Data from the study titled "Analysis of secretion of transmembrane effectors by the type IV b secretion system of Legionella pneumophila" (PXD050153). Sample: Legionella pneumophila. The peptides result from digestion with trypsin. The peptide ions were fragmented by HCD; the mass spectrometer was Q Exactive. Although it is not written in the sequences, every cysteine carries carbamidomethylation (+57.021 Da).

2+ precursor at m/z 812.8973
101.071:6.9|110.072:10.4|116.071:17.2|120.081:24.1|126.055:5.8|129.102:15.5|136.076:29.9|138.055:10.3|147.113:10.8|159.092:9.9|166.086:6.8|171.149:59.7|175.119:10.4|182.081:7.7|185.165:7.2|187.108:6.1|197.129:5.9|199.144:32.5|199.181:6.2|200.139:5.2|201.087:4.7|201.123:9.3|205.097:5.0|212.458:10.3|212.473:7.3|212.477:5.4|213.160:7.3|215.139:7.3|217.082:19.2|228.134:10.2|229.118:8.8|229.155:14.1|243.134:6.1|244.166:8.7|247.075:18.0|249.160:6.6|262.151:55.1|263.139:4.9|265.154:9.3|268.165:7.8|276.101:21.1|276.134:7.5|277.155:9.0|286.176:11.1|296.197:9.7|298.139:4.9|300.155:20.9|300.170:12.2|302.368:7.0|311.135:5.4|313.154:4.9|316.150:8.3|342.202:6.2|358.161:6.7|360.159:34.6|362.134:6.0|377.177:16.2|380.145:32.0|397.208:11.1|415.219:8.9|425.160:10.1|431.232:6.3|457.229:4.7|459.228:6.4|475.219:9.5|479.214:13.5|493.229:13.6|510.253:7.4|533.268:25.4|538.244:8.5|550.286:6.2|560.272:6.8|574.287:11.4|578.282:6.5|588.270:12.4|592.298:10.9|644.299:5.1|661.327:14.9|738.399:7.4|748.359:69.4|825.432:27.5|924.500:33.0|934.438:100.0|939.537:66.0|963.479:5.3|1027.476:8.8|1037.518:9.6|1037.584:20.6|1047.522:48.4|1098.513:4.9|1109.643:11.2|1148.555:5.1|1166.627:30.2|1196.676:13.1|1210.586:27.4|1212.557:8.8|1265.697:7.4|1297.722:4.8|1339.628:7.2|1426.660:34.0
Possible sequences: {"VVSEYLWSQGVDSR": "probable"}
PTMs: none | Molecular formula: C72H109N19O24 | Mass error: -5.7 ppm | Intensity explained: 50% | Backbone bonds with an ion: 11 of 13
Peak identities: 934.438 is y8, 748.359 is y7, 171.149 is a2, 262.151 is y2, 1047.522 is y9, 1426.660 is y12, 199.144 is b2, 380.145 is int(SEY), 136.076 is immonium Y, 1210.586 is y10, 533.268 is y5, 217.082 is int(SE), 377.177 is y3, 661.327 is y6, 493.229 is int(SEYL), 479.214 is int(VSEY), 300.170 is int(LW), 286.176 is b3, 397.208 is b4-18, 175.119 is y1, 159.092 is immonium W, 277.155 is int(YL), 415.219 is b4, 316.150 is int(VSE), 268.165 is b3-18, 1339.628 is y11, 101.071 is immonium Q, 560.272 is b5-18, 249.160 is int(YL-28), 578.282 is b5, 550.286 is a5, 187.108 is int(VS), 362.134 is int(SEY-18), 644.299 is y6-17, 298.139 is int(VSE-18)